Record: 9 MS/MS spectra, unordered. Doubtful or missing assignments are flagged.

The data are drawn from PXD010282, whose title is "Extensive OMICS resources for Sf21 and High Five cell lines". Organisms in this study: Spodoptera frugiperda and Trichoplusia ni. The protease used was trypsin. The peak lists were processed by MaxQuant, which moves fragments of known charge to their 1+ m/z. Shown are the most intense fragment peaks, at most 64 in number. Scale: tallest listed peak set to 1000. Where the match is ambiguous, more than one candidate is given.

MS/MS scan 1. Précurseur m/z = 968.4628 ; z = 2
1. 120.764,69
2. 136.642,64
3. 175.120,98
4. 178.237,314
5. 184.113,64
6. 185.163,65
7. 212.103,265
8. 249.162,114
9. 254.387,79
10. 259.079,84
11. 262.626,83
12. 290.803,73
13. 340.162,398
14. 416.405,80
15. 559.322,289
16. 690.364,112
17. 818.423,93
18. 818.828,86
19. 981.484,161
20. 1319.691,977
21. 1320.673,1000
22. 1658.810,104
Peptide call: EM(ox)PNQPQLYQMPSSIR at M+1, 85%
Backbone bonds with an ion: 6 of 15
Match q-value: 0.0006
Observed mass: 1934.911 Da (M+1 peak)
Residues whose order the peaks leave open: E1-Q5, P6-L8, P12-I15
Peak assignments:
1. 120.764,69 "?"
2. 136.642,64 "?"
3. 175.120,98 "y1"
4. 178.237,314 "?"
5. 184.113,64 "?"
6. 185.163,65 "?"
7. 212.103,265 "int PN"
8. 249.162,114 "?"
9. 254.387,79 "?"
10. 259.079,84 "b2-H2O"
11. 262.626,83 "?"
12. 290.803,73 "?"
13. 340.162,398 "int PNQ"
14. 416.405,80 "?"
15. 559.322,289 "y5"
16. 690.364,112 "y6"
17. 818.423,93 "y7"
18. 818.828,86 "?"
19. 981.484,161 "y8"
20. 1319.691,977 "y11"
21. 1320.673,1000 "?"
22. 1658.810,104 "?"

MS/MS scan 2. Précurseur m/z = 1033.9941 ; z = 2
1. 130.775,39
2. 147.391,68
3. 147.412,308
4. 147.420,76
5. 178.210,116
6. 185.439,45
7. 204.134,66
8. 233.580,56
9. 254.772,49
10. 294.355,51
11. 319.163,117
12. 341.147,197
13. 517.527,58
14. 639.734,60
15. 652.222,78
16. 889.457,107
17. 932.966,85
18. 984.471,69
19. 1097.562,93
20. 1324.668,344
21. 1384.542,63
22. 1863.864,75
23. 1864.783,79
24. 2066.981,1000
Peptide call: SDSPQDIVQLLESSNIDGK + a sodium ion in place of a proton (+21.982 Da) (site open), 40%
Observed mass: 2065.974 Da
Peak assignments:
1. 130.775,39 "?"
2. 147.391,68 "?"
3. 147.412,308 "?"
4. 147.420,76 "?"
5. 178.210,116 "?"
6. 185.439,45 "?"
7. 204.134,66 "y2"
8. 233.580,56 "?"
9. 254.772,49 "?"
10. 294.355,51 "?"
11. 319.163,117 "?"
12. 341.147,197 "y3"
13. 517.527,58 "?"
14. 639.734,60 "?"
15. 652.222,78 "?"
16. 889.457,107 "y16^2+"
17. 932.966,85 "y17^2+"
18. 984.471,69 "y9"
19. 1097.562,93 "y10"
20. 1324.668,344 "y12"
21. 1384.542,63 "?"
22. 1863.864,75 "b17"
23. 1864.783,79 "?"
24. 2066.981,1000 "?"

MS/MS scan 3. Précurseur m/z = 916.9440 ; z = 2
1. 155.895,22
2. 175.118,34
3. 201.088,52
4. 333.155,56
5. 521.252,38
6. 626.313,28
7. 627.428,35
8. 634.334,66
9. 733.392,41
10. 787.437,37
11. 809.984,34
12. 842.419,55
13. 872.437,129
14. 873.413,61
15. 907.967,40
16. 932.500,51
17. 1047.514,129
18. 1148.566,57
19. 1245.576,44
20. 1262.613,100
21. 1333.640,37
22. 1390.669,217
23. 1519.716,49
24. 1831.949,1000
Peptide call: EALEGANTN(deam)AQVLNTMR, 98%
Mass error: +0.0 ppm
Backbone bonds with an ion: 12 of 16
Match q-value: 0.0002
Observed mass: 1831.873 Da
Residues whose order the peaks leave open: E1-A2, A10-Q11, N14-M16
Peak assignments:
1. 155.895,22 "?"
2. 175.118,34 "y1"
3. 201.088,52 "b2"
4. 333.155,56 "?"
5. 521.252,38 "y4"
6. 626.313,28 "?"
7. 627.428,35 "?"
8. 634.334,66 "y5"
9. 733.392,41 "y6"
10. 787.437,37 "?"
11. 809.984,34 "?"
12. 842.419,55 "?"
13. 872.437,129 "?"
14. 873.413,61 "?"
15. 907.967,40 "?"
16. 932.500,51 "y8"
17. 1047.514,129 "y9"
18. 1148.566,57 "y10"
19. 1245.576,44 "y11-NH3"
20. 1262.613,100 "y11"
21. 1333.640,37 "y12"
22. 1390.669,217 "y13"
23. 1519.716,49 "y14"
24. 1831.949,1000 "?"

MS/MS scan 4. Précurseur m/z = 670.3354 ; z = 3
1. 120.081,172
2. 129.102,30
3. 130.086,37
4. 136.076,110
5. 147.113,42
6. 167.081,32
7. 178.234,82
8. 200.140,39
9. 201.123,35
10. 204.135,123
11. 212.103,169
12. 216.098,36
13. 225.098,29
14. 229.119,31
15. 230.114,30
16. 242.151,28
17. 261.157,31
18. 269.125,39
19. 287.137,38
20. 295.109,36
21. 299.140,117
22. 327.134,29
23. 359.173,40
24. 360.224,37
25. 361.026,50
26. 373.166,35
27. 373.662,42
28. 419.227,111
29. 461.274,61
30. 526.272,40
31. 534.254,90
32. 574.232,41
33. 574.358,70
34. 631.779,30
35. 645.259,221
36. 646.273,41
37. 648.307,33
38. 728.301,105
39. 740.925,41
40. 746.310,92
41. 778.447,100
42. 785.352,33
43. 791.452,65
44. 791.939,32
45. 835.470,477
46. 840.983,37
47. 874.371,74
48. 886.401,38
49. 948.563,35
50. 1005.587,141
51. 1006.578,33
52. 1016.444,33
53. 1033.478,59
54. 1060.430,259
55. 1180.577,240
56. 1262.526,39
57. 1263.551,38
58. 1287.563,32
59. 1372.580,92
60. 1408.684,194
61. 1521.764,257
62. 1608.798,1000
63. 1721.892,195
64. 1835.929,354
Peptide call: HSYEGATQEGLGGFLTGVGK at M+1, 90%
Backbone bonds with an ion: 15 of 19
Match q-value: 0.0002
Observed mass: 2007.984 Da (M+1 peak)
Residues whose order the peaks leave open: H1-S2, Y3-G5, G17-V18
Peak assignments:
1. 120.081,172 "imm F"
2. 129.102,30 "y1-H2O"
3. 130.086,37 "y1-NH3"
4. 136.076,110 "imm Y"
5. 147.113,42 "y1"
6. 167.081,32 "?"
7. 178.234,82 "?"
8. 200.140,39 "?"
9. 201.123,35 "?"
10. 204.135,123 "y2"
11. 212.103,169 "int GAT-H2O"
12. 216.098,36 "?"
13. 225.098,29 "b2"
14. 229.119,31 "?"
15. 230.114,30 "int GAT"
16. 242.151,28 "?"
17. 261.157,31 "?"
18. 269.125,39 "?"
19. 287.137,38 "?"
20. 295.109,36 "?"
21. 299.140,117 "?"
22. 327.134,29 "?"
23. 359.173,40 "?"
24. 360.224,37 "y4"
25. 361.026,50 "?"
26. 373.166,35 "?"
27. 373.662,42 "b7^2+"
28. 419.227,111 "?"
29. 461.274,61 "y5"
30. 526.272,40 "?"
31. 534.254,90 "?"
32. 574.232,41 "b5"
33. 574.358,70 "y6"
34. 631.779,30 "?"
35. 645.259,221 "b6"
36. 646.273,41 "?"
37. 648.307,33 "?"
38. 728.301,105 "b7-H2O"
39. 740.925,41 "?"
40. 746.310,92 "b7"
41. 778.447,100 "y8"
42. 785.352,33 "?"
43. 791.452,65 "?"
44. 791.939,32 "?"
45. 835.470,477 "y9"
46. 840.983,37 "?"
47. 874.371,74 "b8"
48. 886.401,38 "?"
49. 948.563,35 "y10"
50. 1005.587,141 "y11"
51. 1006.578,33 "?"
52. 1016.444,33 "?"
53. 1033.478,59 "?"
54. 1060.430,259 "b10"
55. 1180.577,240 "?"
56. 1262.526,39 "?"
57. 1263.551,38 "?"
58. 1287.563,32 "b13"
59. 1372.580,92 "?"
60. 1408.684,194 "?"
61. 1521.764,257 "?"
62. 1608.798,1000 "?"
63. 1721.892,195 "?"
64. 1835.929,354 "?"

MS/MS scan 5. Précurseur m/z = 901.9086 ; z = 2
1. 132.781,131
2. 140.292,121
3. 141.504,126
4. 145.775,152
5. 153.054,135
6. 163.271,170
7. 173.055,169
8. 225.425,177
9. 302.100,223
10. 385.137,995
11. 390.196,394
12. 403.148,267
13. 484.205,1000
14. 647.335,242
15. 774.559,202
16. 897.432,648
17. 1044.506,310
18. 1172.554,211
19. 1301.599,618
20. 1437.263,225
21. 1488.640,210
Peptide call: (carb)-EETVEQFYSSAVNEK, 90%
Mass error: +1.1 ppm
Backbone bonds with an ion: 9 of 14
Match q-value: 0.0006
Observed mass: 1801.803 Da
Residues whose order the peaks leave open: Y8-S9, S10-V12, N13-K15
Peak assignments:
1. 132.781,131 "?"
2. 140.292,121 "?"
3. 141.504,126 "?"
4. 145.775,152 "?"
5. 153.054,135 "?"
6. 163.271,170 "?"
7. 173.055,169 "b1"
8. 225.425,177 "?"
9. 302.100,223 "b2"
10. 385.137,995 "b3-H2O"
11. 390.196,394 "y3"
12. 403.148,267 "b3"
13. 484.205,1000 "b4-H2O"
14. 647.335,242 "y6"
15. 774.559,202 "?"
16. 897.432,648 "y8"
17. 1044.506,310 "y9"
18. 1172.554,211 "y10"
19. 1301.599,618 "y11"
20. 1437.263,225 "?"
21. 1488.640,210 "?"

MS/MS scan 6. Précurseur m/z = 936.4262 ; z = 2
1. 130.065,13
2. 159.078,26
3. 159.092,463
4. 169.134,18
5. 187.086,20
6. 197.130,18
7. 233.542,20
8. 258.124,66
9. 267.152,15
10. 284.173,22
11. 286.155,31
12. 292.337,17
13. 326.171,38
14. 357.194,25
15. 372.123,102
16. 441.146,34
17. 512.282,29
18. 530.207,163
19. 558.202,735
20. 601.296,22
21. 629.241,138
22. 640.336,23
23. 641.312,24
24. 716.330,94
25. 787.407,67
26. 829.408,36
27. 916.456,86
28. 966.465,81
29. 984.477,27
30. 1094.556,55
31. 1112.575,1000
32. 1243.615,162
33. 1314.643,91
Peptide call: C(pyrocam)EVWAMPVEFQDLHK, 70%
Observed mass: 1870.838 Da
Peak assignments:
1. 130.065,13 "?"
2. 159.078,26 "?"
3. 159.092,463 "imm W"
4. 169.134,18 "int PV-CO"
5. 187.086,20 "?"
6. 197.130,18 "int PV"
7. 233.542,20 "?"
8. 258.124,66 "int WA"
9. 267.152,15 "?"
10. 284.173,22 "y2"
11. 286.155,31 "int VW"
12. 292.337,17 "?"
13. 326.171,38 "int PVE"
14. 357.194,25 "int VWA"
15. 372.123,102 "b3"
16. 441.146,34 "?"
17. 512.282,29 "y4"
18. 530.207,163 "a4"
19. 558.202,735 "b4"
20. 601.296,22 "int PVEFQ"
21. 629.241,138 "b5"
22. 640.336,23 "y5"
23. 641.312,24 "?"
24. 716.330,94 "int PVEFQD"
25. 787.407,67 "y6"
26. 829.408,36 "?"
27. 916.456,86 "y7"
28. 966.465,81 "?"
29. 984.477,27 "?"
30. 1094.556,55 "y9-H2O"
31. 1112.575,1000 "y9"
32. 1243.615,162 "y10"
33. 1314.643,91 "y11"

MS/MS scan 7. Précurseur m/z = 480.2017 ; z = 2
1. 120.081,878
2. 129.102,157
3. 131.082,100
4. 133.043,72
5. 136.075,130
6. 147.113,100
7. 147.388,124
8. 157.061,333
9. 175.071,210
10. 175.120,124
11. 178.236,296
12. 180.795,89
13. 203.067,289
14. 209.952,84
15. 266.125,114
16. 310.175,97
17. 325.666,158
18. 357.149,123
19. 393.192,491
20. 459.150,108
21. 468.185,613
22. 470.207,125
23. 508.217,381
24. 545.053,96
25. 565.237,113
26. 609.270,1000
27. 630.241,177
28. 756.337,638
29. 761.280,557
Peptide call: SDFTDMSR at M+1, 99%
Backbone bonds with an ion: 5 of 7
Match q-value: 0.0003
Observed mass: 958.389 Da (M+1 peak)
Residues whose order the peaks leave open: S1-D2, M6-S7
Peak assignments:
1. 120.081,878 "imm F"
2. 129.102,157 "?"
3. 131.082,100 "?"
4. 133.043,72 "?"
5. 136.075,130 "?"
6. 147.113,100 "?"
7. 147.388,124 "?"
8. 157.061,333 "?"
9. 175.071,210 "a2"
10. 175.120,124 "y1"
11. 178.236,296 "?"
12. 180.795,89 "?"
13. 203.067,289 "b2"
14. 209.952,84 "?"
15. 266.125,114 "?"
16. 310.175,97 "?"
17. 325.666,158 "?"
18. 357.149,123 "?"
19. 393.192,491 "y3"
20. 459.150,108 "?"
21. 468.185,613 "?"
22. 470.207,125 "?"
23. 508.217,381 "y4"
24. 545.053,96 "?"
25. 565.237,113 "?"
26. 609.270,1000 "y5"
27. 630.241,177 "?"
28. 756.337,638 "y6"
29. 761.280,557 "?"

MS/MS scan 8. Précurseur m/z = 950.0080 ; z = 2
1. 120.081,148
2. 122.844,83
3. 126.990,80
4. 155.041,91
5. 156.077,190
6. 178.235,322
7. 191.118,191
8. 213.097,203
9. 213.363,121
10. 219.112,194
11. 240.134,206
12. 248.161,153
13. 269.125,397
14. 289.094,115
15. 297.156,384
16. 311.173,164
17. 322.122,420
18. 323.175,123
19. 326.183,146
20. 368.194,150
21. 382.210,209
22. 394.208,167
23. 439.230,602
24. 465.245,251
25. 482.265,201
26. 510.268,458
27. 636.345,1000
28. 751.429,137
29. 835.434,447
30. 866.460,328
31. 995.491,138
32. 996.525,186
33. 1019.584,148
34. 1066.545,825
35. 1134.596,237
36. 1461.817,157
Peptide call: AAGPAAAAALDALGAAPAAALGH, 90%
Mass error: +0.2 ppm
Backbone bonds with an ion: 10 of 22
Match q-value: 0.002
Observed mass: 1898.001 Da
Residues whose order the peaks leave open: A1-P4, A8-L10, D11-L13, G14-A16, P17-A20
Peak assignments:
1. 120.081,148 "?"
2. 122.844,83 "?"
3. 126.990,80 "?"
4. 155.041,91 "?"
5. 156.077,190 "y1"
6. 178.235,322 "?"
7. 191.118,191 "?"
8. 213.097,203 "y2"
9. 213.363,121 "?"
10. 219.112,194 "?"
11. 240.134,206 "int PAA"
12. 248.161,153 "?"
13. 269.125,397 "?"
14. 289.094,115 "?"
15. 297.156,384 "b4"
16. 311.173,164 "int PAAA"
17. 322.122,420 "?"
18. 323.175,123 "?"
19. 326.183,146 "y3"
20. 368.194,150 "b5"
21. 382.210,209 "int PAAAA"
22. 394.208,167 "?"
23. 439.230,602 "b6"
24. 465.245,251 "?"
25. 482.265,201 "?"
26. 510.268,458 "b7"
27. 636.345,1000 "y7"
28. 751.429,137 "?"
29. 835.434,447 "y10"
30. 866.460,328 "?"
31. 995.491,138 "?"
32. 996.525,186 "?"
33. 1019.584,148 "?"
34. 1066.545,825 "?"
35. 1134.596,237 "y13"
36. 1461.817,157 "?"

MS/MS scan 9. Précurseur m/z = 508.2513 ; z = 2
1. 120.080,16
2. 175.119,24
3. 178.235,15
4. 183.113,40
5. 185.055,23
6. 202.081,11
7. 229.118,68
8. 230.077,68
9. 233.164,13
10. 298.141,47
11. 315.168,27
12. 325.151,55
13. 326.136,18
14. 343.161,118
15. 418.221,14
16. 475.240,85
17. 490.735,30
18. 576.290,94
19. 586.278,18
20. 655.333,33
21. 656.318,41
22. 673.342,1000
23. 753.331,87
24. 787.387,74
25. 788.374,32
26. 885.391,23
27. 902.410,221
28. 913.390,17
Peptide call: LN(deam)NPTGGWR, 98%
Mass error: -0.2 ppm
Backbone bonds with an ion: 7 of 8
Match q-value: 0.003
Observed mass: 1014.488 Da
Residues whose order the peaks leave open: G7-W8
Peak assignments:
1. 120.080,16 "?"
2. 175.119,24 "y1"
3. 178.235,15 "?"
4. 183.113,40 "?"
5. 185.055,23 "?"
6. 202.081,11 "int N(deam)N-CO"
7. 229.118,68 "b2"
8. 230.077,68 "int N(deam)N"
9. 233.164,13 "?"
10. 298.141,47 "?"
11. 315.168,27 "a3"
12. 325.151,55 "b3-H2O"
13. 326.136,18 "b3-NH3"
14. 343.161,118 "b3"
15. 418.221,14 "y3"
16. 475.240,85 "y4"
17. 490.735,30 "?"
18. 576.290,94 "y5"
19. 586.278,18 "?"
20. 655.333,33 "y6-H2O"
21. 656.318,41 "y6-NH3"
22. 673.342,1000 "y6"
23. 753.331,87 "?"
24. 787.387,74 "y7"
25. 788.374,32 "?"
26. 885.391,23 "y8-NH3"
27. 902.410,221 "y8"
28. 913.390,17 "?"